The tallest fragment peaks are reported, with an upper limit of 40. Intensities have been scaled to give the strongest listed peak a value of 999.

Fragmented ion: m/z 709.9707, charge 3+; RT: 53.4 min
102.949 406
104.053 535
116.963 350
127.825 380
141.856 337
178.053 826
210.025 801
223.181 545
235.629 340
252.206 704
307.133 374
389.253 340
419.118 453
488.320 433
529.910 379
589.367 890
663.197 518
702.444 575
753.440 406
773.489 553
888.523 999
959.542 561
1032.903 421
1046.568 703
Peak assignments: 389.253 is y3 +LTR | 488.320 is y4 +V | 589.367 is y5 +T | 702.444 is y6 +L | 773.489 is y7 +A | 888.523 is y8 +D | 959.542 is y9 +A | 1046.568 is y10 +S | 419.118 is b3 +C[+57.0215]EE | 663.197 is b5 +ED | 104.053 is imm M
Candidate: C[+57.0215]EEEDC[+57.0215]QMSADALTVLTR
Match probability: 99%
Molecular formula: C83H138N24O35S3; Calculated mass: 2126.8919 Da; Error: -0.7 ppm; Matched intensity: 51%; Precursor neutral mass: 2126.890 Da

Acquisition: The sample was digested using trypsin. Instrument = Q Exactive; fragmentation = HCD.